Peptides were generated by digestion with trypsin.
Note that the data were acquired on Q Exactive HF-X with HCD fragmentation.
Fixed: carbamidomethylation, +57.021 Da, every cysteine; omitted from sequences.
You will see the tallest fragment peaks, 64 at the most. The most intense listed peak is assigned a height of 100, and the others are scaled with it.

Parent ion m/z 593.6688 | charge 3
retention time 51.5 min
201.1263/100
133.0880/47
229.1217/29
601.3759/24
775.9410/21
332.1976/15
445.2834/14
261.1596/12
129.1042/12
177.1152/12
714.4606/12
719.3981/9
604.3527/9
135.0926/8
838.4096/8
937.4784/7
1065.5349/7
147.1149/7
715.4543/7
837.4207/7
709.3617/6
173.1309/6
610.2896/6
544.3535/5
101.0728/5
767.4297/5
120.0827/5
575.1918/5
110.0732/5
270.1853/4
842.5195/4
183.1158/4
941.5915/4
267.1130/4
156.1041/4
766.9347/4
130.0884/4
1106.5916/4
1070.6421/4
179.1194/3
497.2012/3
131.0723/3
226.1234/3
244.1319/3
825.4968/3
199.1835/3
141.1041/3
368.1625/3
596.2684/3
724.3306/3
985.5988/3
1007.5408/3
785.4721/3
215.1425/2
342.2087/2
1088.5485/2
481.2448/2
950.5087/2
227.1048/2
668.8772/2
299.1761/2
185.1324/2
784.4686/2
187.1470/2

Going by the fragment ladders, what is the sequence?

The neutral mass of the precursor (m/z 593.6688, 3+) is 1777.985 Da.

y ladder from the C-terminus, baseline water + proton = 19.018:
y1 147.1149: +128.0971 = K
y2 261.1596: +114.0447 = N
y3 332.1976: +71.0380 = A
y4 445.2834: +113.0858 = L/I
y5 544.3535: +99.0701 = V
y6 601.3759: +57.0224 = G
y7 714.4606: +113.0847 = L/I
y8 842.5195: +128.0589 = Q
y9 941.5915: +99.0720 = V
y10 1070.6421: +129.0506 = E
From the end of the y ladder to the whole peptide (MH+): 708.35 = a gap of unknown composition

Take a proton (1.007) as the start and read the b series from the N-terminus:
b2 229.1217: +228.1144 = a gap (could be D + L/I, or E + V, in either order)
b3 342.2087: +113.0870 = L/I
b? 709.3617: +367.1530 = a gap of unknown composition
b? 838.4096: +129.0479 = E
b? 937.4784: +99.0688 = V
b? 1065.5349: +128.0565 = Q

Partial sequence: <gap 228.1144>L<gap 367.1530>EVQLGVLANK. Read L as L or I.

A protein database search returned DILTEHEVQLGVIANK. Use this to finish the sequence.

- DI: calculated 228.111, observed 228.1144
- TEH: calculated 367.149, observed 367.1530
The peptide's calculated mass is 1777.957 Da.

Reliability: very strong
Fragment ions: 101.0728 [imm Q], 110.0732 [imm H], 129.1042 [y1-H2O], 130.0884 [y1-NH3], 147.1149 [y1], 185.1324 [int IA], 187.1470 [int LT-CO], 201.1263 [a2], 215.1425 [int LT], 229.1217 [b2], 244.1319 [y2-NH3], 261.1596 [y2], 267.1130 [int EH], 270.1853 [int LGV], 299.1761 [int QLG], 332.1976 [y3], 342.2087 [b3], 368.1625 [int TEH], 445.2834 [y4], 481.2448 [int LTEH], 544.3535 [y5], 601.3759 [y6], 604.3527 [y11++], 668.8772 [y12++], 709.3617 [b6], 714.4606 [y7], 719.3981 [y13++], 766.9347 [y14-H2O++], 767.4297 [y14-NH3++], 775.9410 [y14++], 825.4968 [y8-NH3], 838.4096 [b7], 842.5195 [y8], 937.4784 [b8], 941.5915 [y9], 1065.5349 [b9], 1070.6421 [y10]